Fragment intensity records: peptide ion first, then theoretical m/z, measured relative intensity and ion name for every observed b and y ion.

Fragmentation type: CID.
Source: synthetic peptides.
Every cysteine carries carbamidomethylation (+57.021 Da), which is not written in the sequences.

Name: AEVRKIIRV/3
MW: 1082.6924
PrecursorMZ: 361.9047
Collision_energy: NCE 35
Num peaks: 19
118.086 1 y1
194.139 1 y3^2
201.087 10 b2
228.632 1 b4^2
250.681 4 y4^2
274.187 2 y2
292.679 1 b5^2
300.155 1 b3
314.729 1 y5^2
349.221 7 b6^2
387.271 15 y3
392.779 11 y6^2
442.314 100 y7^2
456.257 1 b4
500.355 6 y4
506.835 32 y8^2
584.352 4 b5
628.450 1 y5
697.436 1 b6

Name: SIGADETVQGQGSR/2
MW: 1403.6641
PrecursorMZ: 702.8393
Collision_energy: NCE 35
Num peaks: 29
201.123 1 b2
258.145 4 b3
262.151 4 y2
319.172 26 y3
329.182 5 b4
366.193 1 y7^2
444.209 8 b5
447.231 10 y4
481.239 1 y9^2
504.252 100 y5
538.752 5 y10^2
573.251 13 b6
574.271 5 y11^2
602.781 48 y12^2
632.311 89 y6
659.323 4 y13^2
674.299 9 b7
731.379 40 y7
773.368 10 b8
832.427 49 y8
901.426 21 b9
958.448 4 b10
961.470 26 y9
1076.497 34 y10
1086.506 16 b11
1143.528 3 b12
1147.534 4 y11
1204.555 27 y12
1230.560 4 b13

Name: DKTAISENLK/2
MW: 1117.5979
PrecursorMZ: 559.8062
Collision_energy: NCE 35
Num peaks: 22
244.129 28 b2
260.197 3 y2
265.153 2 b5^2
345.177 11 b3
352.203 1 y6^2
373.190 2 b7^2
374.240 6 y3
416.214 13 b4
438.245 9 y8^2
486.753 3 b9^2
502.293 47 y9^2
503.282 20 y4
529.298 23 b5
590.314 48 y5
616.330 3 b6
703.398 37 y6
745.373 6 b7
774.436 62 y7
859.416 4 b8
875.483 100 y8
972.500 11 b9
1003.578 1 y9

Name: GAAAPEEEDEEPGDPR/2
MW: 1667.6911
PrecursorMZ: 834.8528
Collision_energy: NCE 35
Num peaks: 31
271.140 6 b4
272.172 72 y2
368.193 1 b5
387.199 1 y3
444.220 1 y4
457.696 1 y8^2
497.235 2 b6
541.273 82 y5
626.278 4 b7
651.260 1 y11^2
670.315 16 y6
699.786 100 y12^2
735.305 27 y13^2
755.321 6 b8
770.824 5 y14^2
799.358 8 y7
806.342 1 y15^2
870.348 5 b9
914.385 9 y8
999.390 13 b10
1043.428 9 y9
1128.433 82 b11
1172.470 6 y10
1225.485 2 b12
1282.507 3 b13
1301.513 2 y11
1397.534 76 b14
1398.566 97 y12
1469.603 1 y13
1494.587 1 b15
1540.640 1 y14

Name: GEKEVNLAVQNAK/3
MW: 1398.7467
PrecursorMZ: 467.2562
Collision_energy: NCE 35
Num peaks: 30
147.113 2 y1
158.087 1 b3^2
166.600 1 y3^2
187.071 4 b2
218.150 5 y2
272.142 1 b5^2
280.164 18 y5^2
315.166 10 b3
315.682 10 y6^2
329.164 7 b6^2
332.193 3 y3
372.224 36 y7^2
385.706 48 b7^2
421.224 100 b8^2
429.246 4 y8^2
444.209 15 b4
460.251 17 y4
470.759 1 b9^2
534.788 10 b10^2
543.277 9 b5
543.301 9 y10^2
559.320 72 y5
591.809 4 b11^2
627.328 10 b12^2
630.357 32 y6
657.320 15 b6
743.441 6 y7
770.404 20 b7
841.441 12 b8
940.510 1 b9

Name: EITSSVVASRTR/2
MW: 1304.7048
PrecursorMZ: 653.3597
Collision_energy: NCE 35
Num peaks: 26
243.134 9 b2
276.167 11 y2
344.182 5 b3
345.206 6 y6^2
431.214 6 b4
432.268 6 y3
438.257 14 y8^2
481.773 23 y9^2
518.246 12 b5
519.300 15 y4
532.296 39 y10^2
566.304 6 b11^2
588.838 100 y11^2
590.337 29 y5
617.314 19 b6
689.405 23 y6
716.383 4 b7
787.420 3 b8
788.474 11 y7
874.452 4 b9
875.506 17 y8
962.538 8 y9
1030.553 10 b10
1063.585 8 y10
1131.600 20 b11
1176.670 1 y11

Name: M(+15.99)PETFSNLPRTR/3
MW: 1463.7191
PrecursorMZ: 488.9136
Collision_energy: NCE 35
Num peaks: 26
175.119 2 y1
216.638 1 y3^2
245.095 12 b2
265.164 4 y4^2
276.167 2 y2
321.706 5 y5^2
374.138 8 b3
378.727 8 y6^2
422.243 51 y7^2
432.268 9 y3
475.186 5 b4
495.778 24 y8^2
529.320 3 y4
546.301 63 y9^2
595.287 1 b10^2
610.823 71 y10^2
622.254 1 b5
642.405 1 y5
659.349 100 y11^2
709.286 1 b6
756.448 1 y6
823.329 1 b7
843.480 1 y7
936.413 1 b8
990.548 1 y8
1033.466 1 b9

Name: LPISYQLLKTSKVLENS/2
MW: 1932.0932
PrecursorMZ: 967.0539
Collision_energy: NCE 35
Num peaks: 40
324.228 2 b3
349.135 2 y3
411.260 3 b4
439.235 1 y8^2
462.219 7 y4
503.282 1 y9^2
561.288 4 y5
574.324 4 b5
579.350 1 b10^2
616.366 3 y11^2
680.396 2 y12^2
686.914 7 b12^2
689.383 10 y6
702.382 20 b6
736.448 32 b13^2
776.415 13 y7
792.990 50 b14^2
805.443 17 y14^2
815.466 28 b7
857.511 100 b15^2
861.985 13 y15^2
877.463 31 y8
910.512 32 y16^2
914.533 80 b16^2
928.550 33 b8
1005.557 34 y9
1056.645 19 b9
1118.642 24 y10
1157.693 18 b10
1231.726 17 y11
1244.725 16 b11
1359.784 10 y12
1372.820 21 b12
1471.888 33 b13
1522.848 5 y13
1584.972 11 b14
1609.880 7 y14
1714.015 2 b15
1722.964 2 y15
1820.016 1 y16

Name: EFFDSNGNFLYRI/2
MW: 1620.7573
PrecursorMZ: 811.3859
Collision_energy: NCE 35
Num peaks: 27
277.118 13 b2
288.203 50 y2
413.235 5 y6^2
424.187 3 b3
451.266 73 y3
539.214 9 b4
542.283 7 y9^2
564.350 61 y4
599.796 15 y10^2
626.246 45 b5
673.330 58 y11^2
711.419 55 y5
740.289 54 b6
745.839 85 b12^2
797.310 10 b7
825.462 15 y6
882.483 89 y7
911.353 27 b8
996.526 100 y8
1058.421 17 b9
1083.558 36 y9
1171.505 23 b10
1198.585 25 y10
1334.569 18 b11
1345.654 17 y11
1490.670 1 b12
1492.722 1 y12